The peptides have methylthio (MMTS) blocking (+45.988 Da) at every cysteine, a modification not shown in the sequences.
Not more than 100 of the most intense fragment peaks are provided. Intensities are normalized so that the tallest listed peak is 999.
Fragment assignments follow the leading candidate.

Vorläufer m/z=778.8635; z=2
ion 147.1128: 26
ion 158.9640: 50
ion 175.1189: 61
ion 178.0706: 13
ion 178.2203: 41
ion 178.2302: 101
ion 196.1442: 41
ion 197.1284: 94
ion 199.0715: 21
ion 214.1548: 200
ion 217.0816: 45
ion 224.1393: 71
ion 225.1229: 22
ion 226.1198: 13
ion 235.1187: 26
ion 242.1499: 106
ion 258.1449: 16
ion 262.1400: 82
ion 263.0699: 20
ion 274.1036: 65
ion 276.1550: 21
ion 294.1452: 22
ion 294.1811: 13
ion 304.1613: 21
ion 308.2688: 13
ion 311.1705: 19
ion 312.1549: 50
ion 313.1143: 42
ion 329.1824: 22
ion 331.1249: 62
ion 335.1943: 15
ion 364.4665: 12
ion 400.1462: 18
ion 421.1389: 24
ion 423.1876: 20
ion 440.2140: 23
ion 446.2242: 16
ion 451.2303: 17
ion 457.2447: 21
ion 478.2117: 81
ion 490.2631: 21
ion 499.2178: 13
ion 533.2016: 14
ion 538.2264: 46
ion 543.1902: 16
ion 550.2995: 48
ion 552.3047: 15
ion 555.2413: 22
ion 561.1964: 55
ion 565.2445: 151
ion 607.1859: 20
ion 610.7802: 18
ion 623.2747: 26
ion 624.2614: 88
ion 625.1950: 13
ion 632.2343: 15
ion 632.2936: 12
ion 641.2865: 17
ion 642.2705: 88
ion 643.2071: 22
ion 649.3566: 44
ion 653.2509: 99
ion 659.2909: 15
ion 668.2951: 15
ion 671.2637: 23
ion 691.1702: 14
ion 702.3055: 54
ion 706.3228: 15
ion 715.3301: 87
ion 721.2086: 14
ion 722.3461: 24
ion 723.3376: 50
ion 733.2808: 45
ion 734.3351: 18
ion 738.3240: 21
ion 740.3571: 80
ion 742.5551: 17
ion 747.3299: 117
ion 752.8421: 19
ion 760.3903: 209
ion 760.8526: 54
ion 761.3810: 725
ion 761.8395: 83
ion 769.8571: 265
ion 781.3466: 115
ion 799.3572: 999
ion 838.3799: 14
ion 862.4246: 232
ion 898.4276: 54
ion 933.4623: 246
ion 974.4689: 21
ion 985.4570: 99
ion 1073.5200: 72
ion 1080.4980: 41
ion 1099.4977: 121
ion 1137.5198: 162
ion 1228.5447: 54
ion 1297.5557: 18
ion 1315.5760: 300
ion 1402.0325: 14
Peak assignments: y(1) +K = 147.1128, y(2) +D = 262.1400, y(4) +SE = 478.2117, y(5) +S = 565.2445, y(6) +H = 702.3055, y(7) +P = 799.3572, y(8) +V = 898.4276, y(9) +S = 985.4570, y(10) +N = 1099.4977, y(11) +E = 1228.5447, y(12) +S = 1315.5760, b(2) +QL = 242.1499, b(3) +S = 329.1824, y(7)-H2O = 781.3466, y(12)-H2O = 1297.5557, y(13)-NH3++ = 706.3228, b(2)-H2O = 224.1393, b(2)-NH3 = 225.1229, b(3)-H2O = 311.1705, b(3)-NH3 = 312.1549, b(4)-H2O = 440.2140, b(5)-NH3 = 555.2413, b(6)-H2O = 641.2865, b(6)-NH3 = 642.2705, b(7)-H2O = 740.3571, b(9)-H2O = 974.4689, a(2) = 214.1548, precursor-H2O++ = 769.8571, internal VP = 197.1284, internal SE-H2O = 199.0715, internal SE = 217.0816, internal PH = 235.1187, internal SEN-H2O = 313.1143, internal SEN = 331.1249, internal PHSSE = 538.2264, internal PHSSED = 653.2509
Best hit: QLSENSVPHSSEDK (confidence 99%)
Modified residues: none
Explained intensity: 51%
Bond coverage: 11 of 13
Source protein: MKIAA3013 protein (Scaf11, Q6ZPE9)
Organism: Mus musculus
Precursor neutral mass: 1555.712 Da
Stretches of unproven order: Q1-L2, S11-E12

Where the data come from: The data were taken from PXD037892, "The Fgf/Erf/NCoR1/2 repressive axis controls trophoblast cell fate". Sample from Mus musculus. Experimental condition: strain: TSGFP trophoblast stem cell line; material: trophoblast stem cells; genotype: Tbl1x-3xFlag overexpression; treatment: PD0325901; dose: 3 µM; extract: anti-FLAG co-immunoprecipitation of nuclear extract, on-bead digest; method: Orbitrap Fusion Lumos. Cleavage enzyme: trypsin. The peptide ions were fragmented by HCD.